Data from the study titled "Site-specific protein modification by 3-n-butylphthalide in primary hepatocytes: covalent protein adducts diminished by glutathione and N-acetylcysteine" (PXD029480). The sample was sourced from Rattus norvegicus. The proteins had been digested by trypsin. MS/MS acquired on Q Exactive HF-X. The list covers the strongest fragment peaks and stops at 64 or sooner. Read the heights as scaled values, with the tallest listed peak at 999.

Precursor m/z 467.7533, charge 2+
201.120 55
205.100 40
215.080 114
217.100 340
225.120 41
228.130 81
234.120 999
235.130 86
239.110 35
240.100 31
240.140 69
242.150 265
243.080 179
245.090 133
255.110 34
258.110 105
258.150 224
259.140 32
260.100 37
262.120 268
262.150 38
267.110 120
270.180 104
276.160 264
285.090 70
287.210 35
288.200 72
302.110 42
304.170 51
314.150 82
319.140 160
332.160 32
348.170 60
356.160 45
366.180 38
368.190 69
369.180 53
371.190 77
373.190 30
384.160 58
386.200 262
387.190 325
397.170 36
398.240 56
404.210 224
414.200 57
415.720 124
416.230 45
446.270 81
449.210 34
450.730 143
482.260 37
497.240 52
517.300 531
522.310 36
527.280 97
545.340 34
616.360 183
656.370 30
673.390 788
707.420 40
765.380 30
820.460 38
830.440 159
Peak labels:
| m/z | ion |
|---|---|
| 205.100 | internal FG |
| 234.120 | a_2 |
| 240.100 | internal QE-H2O |
| 242.150 | internal IQ |
| 245.090 | b_2-NH3 |
| 258.110 | internal QE |
| 258.150 | y_2-H2O |
| 262.120 | b_2 |
| 270.180 | internal GVI |
| 276.160 | y_2 |
| 302.110 | b_3-NH3 |
| 319.140 | b_3 |
| 386.200 | y_3-H2O |
| 387.190 | y_3-NH3 |
| 398.240 | internal GVIQ |
| 404.210 | y_3 |
| 517.300 | y_4 |
| 616.360 | y_5 |
| 656.370 | y_6-NH3 |
| 673.390 | y_6 |
| 820.460 | y_7 |
Interpretation: NFGVIQEK - 0.99
PTMs: none | Monoisotopic mass: 933.4920 Da | Error: +0.1 ppm | Matched intensity: 63% | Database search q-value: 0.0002 | Source protein: Very long-chain specific acyl-CoA dehydrogenase, mitochondrial (Acadvl, P45953) | Protein positions: 375-382 | Precursor neutral mass: 933.492 Da | Order not shown by the fragments: E7-K8